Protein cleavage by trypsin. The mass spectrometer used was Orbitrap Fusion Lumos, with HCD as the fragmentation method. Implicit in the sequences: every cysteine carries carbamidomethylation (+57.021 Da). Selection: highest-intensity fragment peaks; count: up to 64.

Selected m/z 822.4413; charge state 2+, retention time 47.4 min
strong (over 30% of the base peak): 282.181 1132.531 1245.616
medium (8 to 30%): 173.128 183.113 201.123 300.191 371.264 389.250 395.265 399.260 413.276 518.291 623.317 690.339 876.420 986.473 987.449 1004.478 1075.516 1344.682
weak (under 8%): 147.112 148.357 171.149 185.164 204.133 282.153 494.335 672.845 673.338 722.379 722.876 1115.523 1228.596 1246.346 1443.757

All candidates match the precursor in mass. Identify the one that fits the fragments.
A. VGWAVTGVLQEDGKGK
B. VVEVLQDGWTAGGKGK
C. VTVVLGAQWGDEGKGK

VTVVLGAQWGDEGKGK (C).

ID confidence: near certain
Peak assignments:
- y1, 147.112
- y2, 204.133
- y4, 389.250
- y5, 518.291
- y7, 690.339
- y8, 876.420
- y9, 1004.478
- y10, 1075.516
- y11, 1132.531
- y12, 1245.616
- y12++, 623.317
- y13, 1344.682
- y13++, 672.845
- y14, 1443.757
- y14++, 722.379
- b2, 201.123
- b3, 300.191
- b4, 399.260
- y9-H2O, 986.473
- y9-NH3, 987.449
- y12-NH3, 1228.596
- b2-H2O, 183.113
- b3-H2O, 282.181
- b5-H2O, 494.335
- a2, 173.128
- a4, 371.264
- int TVVL, 413.276
- y14++ isotope, 722.876